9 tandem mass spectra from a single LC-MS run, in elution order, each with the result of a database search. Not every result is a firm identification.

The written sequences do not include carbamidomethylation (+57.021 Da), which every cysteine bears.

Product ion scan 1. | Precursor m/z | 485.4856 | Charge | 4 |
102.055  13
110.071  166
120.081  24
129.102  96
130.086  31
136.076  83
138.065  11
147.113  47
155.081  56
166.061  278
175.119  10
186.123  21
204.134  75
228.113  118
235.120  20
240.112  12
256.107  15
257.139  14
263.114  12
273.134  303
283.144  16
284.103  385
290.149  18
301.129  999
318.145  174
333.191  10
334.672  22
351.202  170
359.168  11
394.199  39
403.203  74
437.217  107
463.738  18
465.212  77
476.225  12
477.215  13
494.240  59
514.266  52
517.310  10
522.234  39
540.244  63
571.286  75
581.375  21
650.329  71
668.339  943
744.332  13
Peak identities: -
Peptide: unidentified

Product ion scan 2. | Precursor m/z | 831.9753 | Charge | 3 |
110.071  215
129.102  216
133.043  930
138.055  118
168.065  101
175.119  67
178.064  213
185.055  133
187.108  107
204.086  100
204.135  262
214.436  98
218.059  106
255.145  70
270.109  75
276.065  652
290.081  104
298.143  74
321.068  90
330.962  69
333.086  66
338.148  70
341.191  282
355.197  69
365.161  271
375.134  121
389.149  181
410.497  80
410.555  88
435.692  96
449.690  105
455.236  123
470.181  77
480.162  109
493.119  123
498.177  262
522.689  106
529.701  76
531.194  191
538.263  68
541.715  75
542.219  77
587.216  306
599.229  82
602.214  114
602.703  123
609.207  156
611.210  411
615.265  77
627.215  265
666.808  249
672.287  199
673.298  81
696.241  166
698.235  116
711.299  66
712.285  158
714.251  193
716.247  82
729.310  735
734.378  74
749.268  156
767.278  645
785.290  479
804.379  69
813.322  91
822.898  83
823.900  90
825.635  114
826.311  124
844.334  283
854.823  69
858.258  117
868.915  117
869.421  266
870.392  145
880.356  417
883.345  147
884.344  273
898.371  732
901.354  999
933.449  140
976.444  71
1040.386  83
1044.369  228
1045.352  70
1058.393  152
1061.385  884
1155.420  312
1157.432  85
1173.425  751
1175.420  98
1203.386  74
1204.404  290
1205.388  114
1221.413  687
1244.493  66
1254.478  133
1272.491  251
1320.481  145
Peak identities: -
Peptide: unknown

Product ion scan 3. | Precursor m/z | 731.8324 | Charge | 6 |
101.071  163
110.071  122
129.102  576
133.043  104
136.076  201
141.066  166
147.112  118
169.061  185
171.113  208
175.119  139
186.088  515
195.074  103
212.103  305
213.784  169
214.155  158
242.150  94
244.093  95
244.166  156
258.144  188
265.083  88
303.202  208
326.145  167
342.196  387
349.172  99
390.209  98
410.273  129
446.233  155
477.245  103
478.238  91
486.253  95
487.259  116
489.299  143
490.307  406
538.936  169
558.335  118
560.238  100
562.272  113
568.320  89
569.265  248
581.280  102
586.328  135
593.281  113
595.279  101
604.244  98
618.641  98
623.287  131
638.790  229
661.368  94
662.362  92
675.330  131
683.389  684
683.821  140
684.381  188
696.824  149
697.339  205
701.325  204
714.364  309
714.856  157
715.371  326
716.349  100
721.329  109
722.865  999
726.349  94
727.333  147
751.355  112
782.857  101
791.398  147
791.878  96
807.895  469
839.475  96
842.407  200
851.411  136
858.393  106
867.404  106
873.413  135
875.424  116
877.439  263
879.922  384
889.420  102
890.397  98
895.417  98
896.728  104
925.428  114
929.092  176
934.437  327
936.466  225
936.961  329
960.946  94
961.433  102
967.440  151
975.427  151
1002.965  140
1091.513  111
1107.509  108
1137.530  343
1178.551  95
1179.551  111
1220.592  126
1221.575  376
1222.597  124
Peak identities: -
Peptide: unknown

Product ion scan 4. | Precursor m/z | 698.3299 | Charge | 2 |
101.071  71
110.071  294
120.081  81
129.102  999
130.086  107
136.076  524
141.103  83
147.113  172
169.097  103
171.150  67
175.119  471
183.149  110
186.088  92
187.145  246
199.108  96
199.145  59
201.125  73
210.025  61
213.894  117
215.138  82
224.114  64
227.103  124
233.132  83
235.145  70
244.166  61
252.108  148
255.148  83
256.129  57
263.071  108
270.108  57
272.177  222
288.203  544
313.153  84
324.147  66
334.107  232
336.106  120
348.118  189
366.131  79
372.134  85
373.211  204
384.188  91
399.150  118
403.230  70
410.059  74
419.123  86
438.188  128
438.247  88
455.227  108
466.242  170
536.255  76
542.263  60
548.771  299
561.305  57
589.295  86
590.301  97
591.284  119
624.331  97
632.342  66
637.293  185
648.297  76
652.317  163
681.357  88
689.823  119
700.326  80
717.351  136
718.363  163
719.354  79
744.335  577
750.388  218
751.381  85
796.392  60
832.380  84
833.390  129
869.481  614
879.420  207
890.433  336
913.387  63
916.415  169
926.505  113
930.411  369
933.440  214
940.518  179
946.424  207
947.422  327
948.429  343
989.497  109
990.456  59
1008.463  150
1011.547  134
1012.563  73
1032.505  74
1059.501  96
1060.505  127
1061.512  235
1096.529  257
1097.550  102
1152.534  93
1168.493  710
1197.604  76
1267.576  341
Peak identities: 175.119 = y1; 536.255 = y4; 637.293 = y5; 689.823 = precursor-NH3++; 750.388 = y6; 879.420 = y7; 990.456 = y8-H2O; 1008.463 = y8; 1168.493 = y9; 1267.576 = y10
Peptide: KVCEEITTMER
Certainty: 98%
Modifications: only the fixed ones
Chemical formula: C56H98N16O21S2
Monoisotopic mass: 1394.6534 Da
Share of listed intensity explained: 15%
Bond coverage: 8 of 10
Order not fixed by the main ion series: T8-E10

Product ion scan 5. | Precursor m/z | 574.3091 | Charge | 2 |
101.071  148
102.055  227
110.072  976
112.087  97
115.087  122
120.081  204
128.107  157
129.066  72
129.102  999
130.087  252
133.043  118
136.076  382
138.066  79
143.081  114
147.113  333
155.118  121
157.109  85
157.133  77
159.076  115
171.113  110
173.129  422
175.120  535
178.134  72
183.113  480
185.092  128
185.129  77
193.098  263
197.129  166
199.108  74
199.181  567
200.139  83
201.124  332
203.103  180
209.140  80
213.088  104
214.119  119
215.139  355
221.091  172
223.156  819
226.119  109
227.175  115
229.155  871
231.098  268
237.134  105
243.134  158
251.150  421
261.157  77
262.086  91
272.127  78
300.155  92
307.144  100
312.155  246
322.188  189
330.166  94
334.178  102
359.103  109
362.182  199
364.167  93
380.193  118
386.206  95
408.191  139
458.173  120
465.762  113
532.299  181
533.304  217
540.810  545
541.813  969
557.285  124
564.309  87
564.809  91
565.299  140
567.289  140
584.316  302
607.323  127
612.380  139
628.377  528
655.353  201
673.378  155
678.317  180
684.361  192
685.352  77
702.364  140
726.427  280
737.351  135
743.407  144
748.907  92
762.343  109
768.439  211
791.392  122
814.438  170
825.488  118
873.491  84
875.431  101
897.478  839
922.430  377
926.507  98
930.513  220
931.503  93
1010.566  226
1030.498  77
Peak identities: 102.055 = imm. E; 110.072 = imm. H; 112.087 = imm. R-NH3; 157.109 = y1-H2O; 175.120 = y1; 223.156 = a2; 251.150 = b2; 362.182 = b3-H2O; 380.193 = b3; 564.309 = b5; 567.289 = y5-NH3; 584.316 = y5; 655.353 = y6; 768.439 = y7; 897.478 = y8; 1010.566 = y9
Peptide: HIELAPPNTR
Certainty: 75%

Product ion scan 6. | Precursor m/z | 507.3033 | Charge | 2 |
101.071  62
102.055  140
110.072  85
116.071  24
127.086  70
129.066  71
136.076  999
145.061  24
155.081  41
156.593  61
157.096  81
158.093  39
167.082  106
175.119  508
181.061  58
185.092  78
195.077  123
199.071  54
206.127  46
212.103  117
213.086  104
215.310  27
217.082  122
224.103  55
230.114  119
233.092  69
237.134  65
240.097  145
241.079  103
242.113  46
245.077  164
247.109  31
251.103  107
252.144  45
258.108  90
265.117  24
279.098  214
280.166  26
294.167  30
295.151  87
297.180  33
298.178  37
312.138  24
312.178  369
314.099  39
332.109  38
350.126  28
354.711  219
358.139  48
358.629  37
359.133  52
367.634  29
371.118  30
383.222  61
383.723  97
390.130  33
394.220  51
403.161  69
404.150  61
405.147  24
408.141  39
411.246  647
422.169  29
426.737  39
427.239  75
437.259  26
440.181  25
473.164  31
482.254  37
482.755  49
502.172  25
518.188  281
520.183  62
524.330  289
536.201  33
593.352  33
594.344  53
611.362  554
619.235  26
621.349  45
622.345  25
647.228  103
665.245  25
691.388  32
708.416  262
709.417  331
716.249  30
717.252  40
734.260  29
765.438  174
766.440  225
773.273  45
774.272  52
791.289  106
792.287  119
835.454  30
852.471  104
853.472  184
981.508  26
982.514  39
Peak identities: -
Peptide: none found
Several fragments fit a peptide of similar m/z: QEYDESGPSIVHR/3 at m/z 506.23, with 175.119 = y1; 258.108 = b2; 312.178 = y2; 411.246 = y3; 524.330 = y4; 536.201 = b4; 611.362 = y5; 665.245 = b5; 708.416 = y6; 765.438 = y7; 852.471 = y8; 981.508 = y9

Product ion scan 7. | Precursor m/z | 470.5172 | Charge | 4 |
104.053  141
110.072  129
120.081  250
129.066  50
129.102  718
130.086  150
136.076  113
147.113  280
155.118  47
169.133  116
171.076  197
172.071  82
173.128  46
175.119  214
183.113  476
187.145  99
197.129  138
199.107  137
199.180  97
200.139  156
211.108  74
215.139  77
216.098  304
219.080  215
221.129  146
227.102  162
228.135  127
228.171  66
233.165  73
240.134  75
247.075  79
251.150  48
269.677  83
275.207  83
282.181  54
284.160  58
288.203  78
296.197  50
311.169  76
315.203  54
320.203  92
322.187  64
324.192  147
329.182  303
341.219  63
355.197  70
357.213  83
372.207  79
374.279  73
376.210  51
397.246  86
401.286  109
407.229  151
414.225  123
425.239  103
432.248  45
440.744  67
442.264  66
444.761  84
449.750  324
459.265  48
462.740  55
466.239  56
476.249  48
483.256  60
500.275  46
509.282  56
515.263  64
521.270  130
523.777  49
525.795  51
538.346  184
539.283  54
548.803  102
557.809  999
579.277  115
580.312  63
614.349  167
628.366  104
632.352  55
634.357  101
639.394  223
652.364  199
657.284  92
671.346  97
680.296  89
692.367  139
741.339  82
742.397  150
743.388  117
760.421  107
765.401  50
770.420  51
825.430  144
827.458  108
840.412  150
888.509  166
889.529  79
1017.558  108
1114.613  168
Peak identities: -
Peptide: unidentified

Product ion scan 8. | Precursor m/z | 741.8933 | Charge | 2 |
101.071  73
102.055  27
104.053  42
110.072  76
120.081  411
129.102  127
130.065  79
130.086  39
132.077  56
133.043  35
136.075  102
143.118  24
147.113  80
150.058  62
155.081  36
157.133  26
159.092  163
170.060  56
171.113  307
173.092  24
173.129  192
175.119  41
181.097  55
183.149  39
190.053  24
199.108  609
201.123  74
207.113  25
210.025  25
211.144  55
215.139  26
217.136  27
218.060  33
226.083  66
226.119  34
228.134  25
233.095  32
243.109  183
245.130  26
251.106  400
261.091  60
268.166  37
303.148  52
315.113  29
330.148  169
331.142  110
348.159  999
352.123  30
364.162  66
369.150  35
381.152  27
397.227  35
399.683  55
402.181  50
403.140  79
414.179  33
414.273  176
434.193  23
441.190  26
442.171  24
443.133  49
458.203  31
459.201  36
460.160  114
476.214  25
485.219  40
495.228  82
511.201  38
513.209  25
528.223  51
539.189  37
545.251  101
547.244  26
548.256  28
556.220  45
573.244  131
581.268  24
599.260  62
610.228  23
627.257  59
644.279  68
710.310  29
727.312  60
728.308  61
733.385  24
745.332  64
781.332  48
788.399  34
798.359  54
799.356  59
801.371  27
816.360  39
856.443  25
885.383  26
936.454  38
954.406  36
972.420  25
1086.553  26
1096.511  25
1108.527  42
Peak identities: -
Peptide: no reliable match
Several fragments fit a peptide of similar m/z: NQCGIATASSFPTM/2 at m/z 742.83, with 150.058 = y1; 243.109 = b2; 251.106 = y2; 348.159 = y3; 403.140 = b3; 460.160 = b4; 495.228 = y4; 573.244 = b5; 644.279 = b6; 745.332 = b7

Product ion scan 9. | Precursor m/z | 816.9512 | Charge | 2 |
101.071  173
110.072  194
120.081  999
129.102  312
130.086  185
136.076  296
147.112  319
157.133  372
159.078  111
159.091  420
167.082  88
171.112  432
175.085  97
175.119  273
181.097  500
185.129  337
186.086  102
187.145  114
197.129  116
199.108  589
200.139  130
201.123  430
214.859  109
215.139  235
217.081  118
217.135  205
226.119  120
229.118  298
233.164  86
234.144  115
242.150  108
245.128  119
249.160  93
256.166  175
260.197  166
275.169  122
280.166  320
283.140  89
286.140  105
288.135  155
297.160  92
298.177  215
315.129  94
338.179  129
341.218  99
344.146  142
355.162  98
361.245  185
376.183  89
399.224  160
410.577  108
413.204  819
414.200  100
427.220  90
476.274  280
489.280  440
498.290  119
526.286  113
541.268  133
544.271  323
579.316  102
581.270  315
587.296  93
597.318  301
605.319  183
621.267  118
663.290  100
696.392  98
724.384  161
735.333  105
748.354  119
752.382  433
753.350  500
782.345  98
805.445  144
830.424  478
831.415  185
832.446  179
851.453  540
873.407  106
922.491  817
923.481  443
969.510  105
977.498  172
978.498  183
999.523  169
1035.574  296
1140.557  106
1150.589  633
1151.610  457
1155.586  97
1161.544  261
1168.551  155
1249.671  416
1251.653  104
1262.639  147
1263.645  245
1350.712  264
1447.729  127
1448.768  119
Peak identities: -
Peptide: unidentified

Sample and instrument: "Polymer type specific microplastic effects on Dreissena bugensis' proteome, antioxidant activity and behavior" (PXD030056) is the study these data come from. The sample originates from Dreissena rostriformis bugensis. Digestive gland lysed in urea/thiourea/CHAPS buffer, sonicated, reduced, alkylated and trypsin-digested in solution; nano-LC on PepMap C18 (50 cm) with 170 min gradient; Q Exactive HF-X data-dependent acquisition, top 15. Sample details: material: digestive gland. Proteins were proteolysed with trypsin. Instrument = Q Exactive HF-X.